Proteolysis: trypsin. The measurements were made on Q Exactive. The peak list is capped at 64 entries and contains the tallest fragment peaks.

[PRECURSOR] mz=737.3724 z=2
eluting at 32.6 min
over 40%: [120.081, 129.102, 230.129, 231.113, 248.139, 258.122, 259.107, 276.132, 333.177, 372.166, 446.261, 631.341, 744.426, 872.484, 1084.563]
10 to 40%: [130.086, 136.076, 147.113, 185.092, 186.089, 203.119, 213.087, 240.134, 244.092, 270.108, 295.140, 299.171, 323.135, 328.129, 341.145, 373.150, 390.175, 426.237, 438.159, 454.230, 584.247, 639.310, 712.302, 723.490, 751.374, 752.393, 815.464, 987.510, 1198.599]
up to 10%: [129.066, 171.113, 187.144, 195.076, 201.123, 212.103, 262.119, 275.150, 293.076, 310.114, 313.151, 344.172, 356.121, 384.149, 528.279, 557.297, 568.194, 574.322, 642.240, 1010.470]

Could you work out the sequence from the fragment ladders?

Since the precursor at m/z 737.3724 has charge 2+, its neutral mass is 1472.730 Da.

y ions read from the C-terminal end; the starting point is water plus a proton (19.018):
y1 147.113: +128.095 = K
y ion 333.177: +186.064 = possibly W, or A + D, or E + G
y ion 446.261: +113.084 = L/I
y ion 574.322: +128.061 = Q
y ion 631.341: +57.019 = G
y ion 744.426: +113.085 = L/I
y ion 815.464: +71.038 = A
y ion 872.484: +57.020 = G
y ion 987.510: +115.026 = D
y ion 1084.563: +97.053 = P
Beyond the last y ion, up to the whole peptide (MH+): 389.17 = a gap (residues unknown)

b-ion series, N-terminus onward, starting at 1.007 (a proton):
b2 276.132: +275.125 = possibly F + Q, or K + M(+15.99)
b3 390.175: +114.043 = N

That gives <gap 275.125>NPDGALGQL<gap 186.064>K; these steps do not settle the rest. Leu and Ile weigh the same, so both are written L.

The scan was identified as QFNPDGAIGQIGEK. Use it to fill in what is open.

- QF: calculated 275.127, observed 275.125
- GE: calculated 186.064, observed 186.064
The peptide's calculated mass is 1472.726 Da.

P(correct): 99%
Ions assigned: 147.11 [y1] | 333.18 [y3] | 446.26 [y4] | 574.32 [y5] | 631.34 [y6] | 744.43 [y7] | 815.46 [y8] | 872.48 [y9] | 987.51 [y10] | 1084.56 [y11] | 276.13 [b2] | 390.18 [b3] | 129.10 [y1-H2O] | 130.09 [y1-NH3] | 557.30 [y5-NH3] | 258.12 [b2-H2O] | 259.11 [b2-NH3] | 372.17 [b3-H2O] | 373.15 [b3-NH3] | 584.25 [b5-H2O] | 712.30 [b7-H2O] | 1010.47 [b10-H2O] | 248.14 [a2] | 129.07 [internal GA] | 171.11 [internal IG] | 185.09 [internal PD-CO] | 186.09 [internal GQ] | 212.10 [internal NP] | 213.09 [internal PD] | 244.09 [internal DGA] | 262.12 [internal FN] | 270.11 [internal PDG] | 299.17 [internal IGQ] | 341.15 [internal PDGA] | 384.15 [internal NPDG] | 454.23 [internal PDGAI] | 120.08 [F immonium]